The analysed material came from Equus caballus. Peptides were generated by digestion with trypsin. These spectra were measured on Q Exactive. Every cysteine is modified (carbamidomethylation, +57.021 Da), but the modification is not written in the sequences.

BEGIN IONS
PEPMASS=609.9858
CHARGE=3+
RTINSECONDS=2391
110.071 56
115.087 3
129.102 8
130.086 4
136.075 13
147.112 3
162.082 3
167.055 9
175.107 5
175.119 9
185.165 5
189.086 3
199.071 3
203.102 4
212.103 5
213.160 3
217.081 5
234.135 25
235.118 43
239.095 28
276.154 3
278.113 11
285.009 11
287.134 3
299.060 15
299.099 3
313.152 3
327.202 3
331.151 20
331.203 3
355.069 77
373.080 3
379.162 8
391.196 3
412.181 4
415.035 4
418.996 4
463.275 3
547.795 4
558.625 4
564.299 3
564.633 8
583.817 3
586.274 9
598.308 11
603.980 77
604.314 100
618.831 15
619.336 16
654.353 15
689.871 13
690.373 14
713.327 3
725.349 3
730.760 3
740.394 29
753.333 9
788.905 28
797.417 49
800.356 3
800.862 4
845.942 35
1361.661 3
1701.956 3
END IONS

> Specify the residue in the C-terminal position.
Arginine, symbol R.

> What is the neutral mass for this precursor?
1826.936 Da = 3 × (m/z − 1.00728).

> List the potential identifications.
  HPNTAAAAGPVVRPCPGR (firm, 99%)

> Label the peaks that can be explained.
y1+ = 175.12 | y5+ = 586.27 | y10++ = 547.80 | y12++ = 618.83 | y13++ = 654.35 | y14++ = 689.87 | y15++ = 740.39 | y16++ = 797.42 | y17++ = 845.94 | y17+++ = 564.30 | b2+ = 235.12 | y6-NH3+ = 725.35 | y16-NH3++ = 788.91 | b3-H2O+ = 331.15 | precursor-H2O+++ = 603.98 | internal PN = 212.10 | internal NTA = 287.13 | internal PNT = 313.15 | immonium H = 110.07 | precursor-H2O+++ isotope = 604.31 | y12++ isotope = 619.34 | y14++ isotope = 690.37